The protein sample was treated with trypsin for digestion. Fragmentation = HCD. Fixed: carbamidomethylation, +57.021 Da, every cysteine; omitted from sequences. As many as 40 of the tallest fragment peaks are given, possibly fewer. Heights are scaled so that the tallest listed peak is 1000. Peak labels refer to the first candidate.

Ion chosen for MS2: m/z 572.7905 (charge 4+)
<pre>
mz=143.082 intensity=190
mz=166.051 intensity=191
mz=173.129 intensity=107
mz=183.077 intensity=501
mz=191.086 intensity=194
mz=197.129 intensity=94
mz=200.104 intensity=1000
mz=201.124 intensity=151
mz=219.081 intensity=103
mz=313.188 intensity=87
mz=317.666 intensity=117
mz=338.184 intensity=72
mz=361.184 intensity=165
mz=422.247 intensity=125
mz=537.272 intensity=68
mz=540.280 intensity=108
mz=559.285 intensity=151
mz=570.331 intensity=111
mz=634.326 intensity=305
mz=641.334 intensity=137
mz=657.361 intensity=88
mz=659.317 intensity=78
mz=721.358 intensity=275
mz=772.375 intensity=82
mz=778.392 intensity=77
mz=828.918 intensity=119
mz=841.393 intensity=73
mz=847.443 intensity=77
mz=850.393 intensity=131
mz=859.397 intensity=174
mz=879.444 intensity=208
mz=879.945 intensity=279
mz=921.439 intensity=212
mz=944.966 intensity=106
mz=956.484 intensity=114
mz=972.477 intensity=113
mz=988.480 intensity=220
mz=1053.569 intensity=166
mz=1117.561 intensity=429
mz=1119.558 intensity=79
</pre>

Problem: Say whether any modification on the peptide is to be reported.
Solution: Yes: oxidation on M19.

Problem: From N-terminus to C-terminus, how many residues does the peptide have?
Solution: It has 21 residues.

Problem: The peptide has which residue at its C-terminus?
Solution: Lysine [K].

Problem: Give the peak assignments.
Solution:
y(3) 422.25
y(4) 537.27
y(5) 634.33
y(5)²⁺ 317.67
y(6) 721.36
y(6)²⁺ 361.18
y(10) 1117.56
y(10)²⁺ 559.29
y(14)²⁺ 778.39
y(15)²⁺ 828.92
y(16)²⁺ 879.44
y(17)²⁺ 944.97
y(18)²⁺ 988.48
y(18)³⁺ 659.32
b(2) 200.10
b(3) 313.19
b(9) 921.44
y(5)-CH4SO 570.33
y(6)-CH4SO 657.36
y(10)-CH4SO 1053.57
y(16)-CH4SO²⁺ 847.44
y(18)-CH4SO²⁺ 956.48
b(2)-NH3 183.08
internal IS-CO 173.13
internal SM-CO 191.09
internal PV 197.13
internal IS 201.12
internal SM 219.08
internal SHL 338.18
y(16)²⁺+i 879.95

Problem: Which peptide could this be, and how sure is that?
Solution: AQISMTTTSHLPVAESPDM[+15.9949]KK
How sure: 99%
Close rivals: none found

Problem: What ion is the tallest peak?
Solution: The m/z 200.104 peak is b(2), meaning the first 2 residues (AQ), charge 1+.

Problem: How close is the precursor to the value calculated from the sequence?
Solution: Calc. m/z 572.7870, error +6.1 ppm.